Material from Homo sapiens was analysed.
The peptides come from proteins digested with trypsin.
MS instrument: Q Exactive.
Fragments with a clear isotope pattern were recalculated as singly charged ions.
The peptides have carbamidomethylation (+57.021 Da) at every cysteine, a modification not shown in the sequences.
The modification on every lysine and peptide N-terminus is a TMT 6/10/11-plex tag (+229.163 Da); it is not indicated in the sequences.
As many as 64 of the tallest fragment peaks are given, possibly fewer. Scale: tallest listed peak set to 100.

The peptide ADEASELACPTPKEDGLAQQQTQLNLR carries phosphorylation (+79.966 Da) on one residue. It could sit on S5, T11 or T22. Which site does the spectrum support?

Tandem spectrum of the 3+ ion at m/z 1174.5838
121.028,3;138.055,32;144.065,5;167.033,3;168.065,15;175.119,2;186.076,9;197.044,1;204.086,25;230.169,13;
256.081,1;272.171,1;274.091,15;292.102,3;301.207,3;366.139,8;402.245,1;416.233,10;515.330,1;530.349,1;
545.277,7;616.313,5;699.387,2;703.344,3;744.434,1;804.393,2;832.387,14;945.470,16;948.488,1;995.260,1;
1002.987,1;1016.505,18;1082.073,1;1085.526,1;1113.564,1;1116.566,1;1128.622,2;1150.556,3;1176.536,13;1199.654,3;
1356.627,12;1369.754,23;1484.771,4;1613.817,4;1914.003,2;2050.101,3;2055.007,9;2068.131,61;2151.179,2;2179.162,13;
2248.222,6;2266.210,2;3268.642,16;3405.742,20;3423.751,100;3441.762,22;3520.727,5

T11 bears the modification, and the peptide is ADEASELACPT[+79.9663]PKEDGLAQQQTQLNLR. Compatible with b6 at 832.387, b7 at 945.470 and b8 at 1016.505: T11. Not compatible: S5. Compatible with y12 at 1369.754, y13 at 1484.771 and y16 at 2068.131: T11. Not compatible: T22.

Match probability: 99%
Peak labels: 175.119 = y1 | 230.169 = cleaved tag | 301.207 = b1 | 402.245 = y3 | 416.233 = b2 | 515.330 = y4 | 545.277 = b3 | 616.313 = b4 | 699.387 = int(PKED) | 703.344 = b5 | 744.434 = y6 | 804.393 = a6 | 832.387 = b6 | 945.470 = b7 | 1016.505 = b8 | 1116.566 = y17-NH3 2+ | 1176.536 = b9 | 1199.654 = y10 | 1356.627 = b11-H3PO4 | 1369.754 = y12 | 1484.771 = y13 | 1613.817 = y14 | 2055.007 = b15-H3PO4 | 2068.131 = y16 | 2151.179 = y17-H3PO4 | 2248.222 = y18-H3PO4